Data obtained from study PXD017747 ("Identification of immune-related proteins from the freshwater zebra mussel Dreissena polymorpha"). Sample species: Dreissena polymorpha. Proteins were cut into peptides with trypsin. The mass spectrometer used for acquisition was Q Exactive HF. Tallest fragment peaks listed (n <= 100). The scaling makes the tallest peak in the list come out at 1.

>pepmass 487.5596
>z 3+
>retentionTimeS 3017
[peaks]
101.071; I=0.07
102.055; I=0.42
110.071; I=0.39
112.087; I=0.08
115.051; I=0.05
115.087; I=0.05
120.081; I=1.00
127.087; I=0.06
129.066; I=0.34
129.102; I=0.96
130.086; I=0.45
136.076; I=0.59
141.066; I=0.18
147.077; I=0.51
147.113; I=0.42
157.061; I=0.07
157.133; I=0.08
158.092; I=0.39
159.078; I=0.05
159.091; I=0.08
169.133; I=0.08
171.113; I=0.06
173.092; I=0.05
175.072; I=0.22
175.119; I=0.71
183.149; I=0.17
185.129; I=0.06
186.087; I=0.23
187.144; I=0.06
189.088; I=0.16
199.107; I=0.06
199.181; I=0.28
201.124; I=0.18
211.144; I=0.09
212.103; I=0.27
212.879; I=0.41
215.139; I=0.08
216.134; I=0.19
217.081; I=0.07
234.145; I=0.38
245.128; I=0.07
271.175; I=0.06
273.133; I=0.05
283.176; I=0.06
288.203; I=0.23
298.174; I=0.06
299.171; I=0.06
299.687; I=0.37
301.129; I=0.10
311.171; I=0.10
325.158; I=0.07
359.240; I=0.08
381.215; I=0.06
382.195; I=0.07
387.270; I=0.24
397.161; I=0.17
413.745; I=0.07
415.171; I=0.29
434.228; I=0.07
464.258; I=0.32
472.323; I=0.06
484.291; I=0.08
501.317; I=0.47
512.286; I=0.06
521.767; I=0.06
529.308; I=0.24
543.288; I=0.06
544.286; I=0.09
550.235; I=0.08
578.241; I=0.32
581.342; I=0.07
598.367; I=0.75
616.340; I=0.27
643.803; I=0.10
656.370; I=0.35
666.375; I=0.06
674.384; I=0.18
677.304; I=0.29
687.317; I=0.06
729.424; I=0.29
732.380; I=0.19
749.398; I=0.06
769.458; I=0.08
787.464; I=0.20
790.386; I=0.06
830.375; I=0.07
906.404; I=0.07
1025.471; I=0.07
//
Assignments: 147.113 is y1 +K | 234.145 is y2 +S | 381.215 is y3 +F | 544.286 is y4 +Y | 464.258 is y7(2+) +LRN | 521.767 is y8(2+) +D | 643.803 is y10(2+) +ED | 687.317 is y11(2+) +S | 175.072 is b2 +SS | 129.102 is y1-H2O | 130.086 is y1-NH3 | 216.134 is y2-H2O | 157.061 is b2-H2O | 147.077 is a2 | 102.055 is imm. E | 112.087 is imm. R-NH3 | 120.081 is imm. F | 136.076 is imm. Y
Likeliest peptide: SSEDDLRNYFSK [very strong]
Mods: none
Molecular formula: C62H93N17O24
Intensity explained: 34%
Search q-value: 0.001
Residues whose order the peaks leave open: E3-D4, L6-N8
Further peaks fit a co-eluting peptide: NYHYVIAPNVIR/3 at m/z 486.93, with 175.119 is y1 | 288.203 is y2 | 387.270 is y3 | 415.171 is b3 | 501.317 is y4 | 578.241 is b4 | 598.367 is y5 | 677.304 is b5 | 790.386 is b6